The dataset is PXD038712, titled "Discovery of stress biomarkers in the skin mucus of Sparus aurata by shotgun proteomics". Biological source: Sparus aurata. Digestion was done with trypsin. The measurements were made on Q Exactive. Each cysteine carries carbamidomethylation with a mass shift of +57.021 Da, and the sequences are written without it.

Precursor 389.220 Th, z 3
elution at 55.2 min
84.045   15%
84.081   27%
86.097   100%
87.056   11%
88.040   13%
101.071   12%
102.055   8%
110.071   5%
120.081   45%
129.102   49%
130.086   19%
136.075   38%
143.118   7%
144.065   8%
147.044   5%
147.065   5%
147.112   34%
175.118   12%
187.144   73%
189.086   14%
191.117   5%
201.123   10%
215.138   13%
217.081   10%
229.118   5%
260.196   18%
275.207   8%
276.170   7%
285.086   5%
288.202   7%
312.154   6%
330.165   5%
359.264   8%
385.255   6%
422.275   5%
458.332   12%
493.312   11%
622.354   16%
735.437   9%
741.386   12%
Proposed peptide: TLDTLEAFKK (99%)
Mods: none | Formula: C53H88N12O17 | Bonds covered: 8 of 9 | Protein match: 2',3'-cyclic-nucleotide 3'-phosphodiesterase (cnp, A0A671XM69) | Location: 528-537 | Residues whose order the peaks leave open: T1-L2
Fragment assignments:
84.045,immonium E-H2O
84.081,immonium K-NH3
86.097,immonium L/I
88.040,immonium D
102.055,immonium E
120.081,immonium F
129.102,y1-H2O
130.086,y1-NH3
147.112,y1
187.144,a2
189.086,internal-DT-CO
201.123,internal-LD-CO
215.138,b2
217.081,internal-DT
229.118,internal-LD
275.207,y2
276.170,internal-FK
312.154,b3-H2O
330.165,b3
422.275,y3
493.312,y4
622.354,y5
735.437,y6